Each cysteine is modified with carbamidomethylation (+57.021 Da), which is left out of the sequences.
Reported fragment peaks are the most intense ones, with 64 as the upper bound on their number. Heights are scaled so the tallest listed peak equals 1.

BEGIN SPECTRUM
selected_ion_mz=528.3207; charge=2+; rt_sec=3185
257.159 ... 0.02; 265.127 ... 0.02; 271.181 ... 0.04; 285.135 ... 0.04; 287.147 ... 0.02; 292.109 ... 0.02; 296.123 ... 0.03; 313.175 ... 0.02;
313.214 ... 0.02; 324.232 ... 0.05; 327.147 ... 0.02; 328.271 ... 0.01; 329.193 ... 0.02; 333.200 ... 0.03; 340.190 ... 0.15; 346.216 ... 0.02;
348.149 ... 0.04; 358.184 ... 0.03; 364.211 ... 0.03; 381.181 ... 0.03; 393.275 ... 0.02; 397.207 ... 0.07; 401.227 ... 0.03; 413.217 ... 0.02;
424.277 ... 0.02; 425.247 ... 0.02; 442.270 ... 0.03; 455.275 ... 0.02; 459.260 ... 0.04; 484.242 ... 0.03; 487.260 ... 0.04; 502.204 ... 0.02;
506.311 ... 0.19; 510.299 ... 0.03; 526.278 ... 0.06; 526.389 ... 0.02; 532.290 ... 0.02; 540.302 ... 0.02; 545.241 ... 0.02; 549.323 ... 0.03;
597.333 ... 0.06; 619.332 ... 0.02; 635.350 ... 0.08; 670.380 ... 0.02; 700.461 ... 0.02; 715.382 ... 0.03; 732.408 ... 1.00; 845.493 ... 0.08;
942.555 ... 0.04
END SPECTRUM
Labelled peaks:
324.232	b3
340.190	internal IPE
487.260	internal PELF
506.311	y4
635.350	y5
715.382	y6-NH3
732.408	y6
845.493	y7
942.555	y8
Shortlist: {"IPIPELFAR": "99%"}
Intensity explained: 60%
Bond coverage: 5 of 8
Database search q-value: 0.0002

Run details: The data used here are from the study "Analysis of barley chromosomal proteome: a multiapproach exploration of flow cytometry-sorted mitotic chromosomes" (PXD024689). Species: Hordeum vulgare. The study characterises the proteome of barley mitotic metaphase chromosomes purified by flow cytometric sorting, testing several nuclease-assisted protein extraction and peptide fractionation protocols. Enrichment of chromosomal proteins was assessed against the original root-tip homogenate and the chromosome-depleted fraction. Conditions of this sample: strain: Morex. The digesting enzyme was trypsin. Instrument used: maXis.